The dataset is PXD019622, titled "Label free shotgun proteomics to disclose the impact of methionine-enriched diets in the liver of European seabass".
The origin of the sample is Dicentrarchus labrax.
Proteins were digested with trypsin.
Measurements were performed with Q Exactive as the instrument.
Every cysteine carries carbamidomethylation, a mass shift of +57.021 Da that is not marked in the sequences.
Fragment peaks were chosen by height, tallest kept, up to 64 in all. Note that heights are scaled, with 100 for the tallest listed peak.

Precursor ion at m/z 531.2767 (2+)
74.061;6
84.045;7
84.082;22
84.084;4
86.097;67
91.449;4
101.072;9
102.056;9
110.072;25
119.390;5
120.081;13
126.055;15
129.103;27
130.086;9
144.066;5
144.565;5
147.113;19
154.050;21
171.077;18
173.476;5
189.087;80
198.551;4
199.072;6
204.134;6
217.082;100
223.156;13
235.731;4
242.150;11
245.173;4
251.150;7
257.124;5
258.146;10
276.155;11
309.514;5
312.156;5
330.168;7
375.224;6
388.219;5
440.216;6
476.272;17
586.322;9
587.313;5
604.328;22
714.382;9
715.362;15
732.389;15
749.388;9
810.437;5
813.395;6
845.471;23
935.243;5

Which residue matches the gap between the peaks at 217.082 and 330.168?
The spacing of 113.086 matches leucine or isoleucine (L/I), whose residue mass is 113.084.

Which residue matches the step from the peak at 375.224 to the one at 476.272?
Peak-to-peak difference 101.048; matches threonine (T), residue mass 101.048.

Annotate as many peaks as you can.
  74.061 immonium T
  84.045 immonium E-18
  84.082 immonium K-17
  86.097 immonium L/I
  101.072 immonium Q
  102.056 immonium E
  129.103 y1-18
  130.086 y1-17
  147.113 y1
  189.087 a2
  199.072 b2-18
  217.082 b2
  242.150 int LQ
  257.124 int QQ
  258.146 y2-18
  276.155 y2
  312.156 b3-18
  330.168 b3
  375.224 y3
  440.216 b4-18
  476.272 y4
  586.322 y5-18
  604.328 y5
  714.382 y6-18
  715.362 y6-17
  732.389 y6
  845.471 y7

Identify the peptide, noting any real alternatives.
SELQQTVEK
Estimated probability: 99%

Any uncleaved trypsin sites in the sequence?
None.

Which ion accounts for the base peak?
m/z: 217.082 | Ion: b2 | Description: the first 2 residues (SE), charge 1+

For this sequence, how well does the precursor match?
The expected m/z is 531.2773, making the error -1.1 ppm.

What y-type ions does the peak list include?
y1, y2, y3, y4, y5, y6 and y7.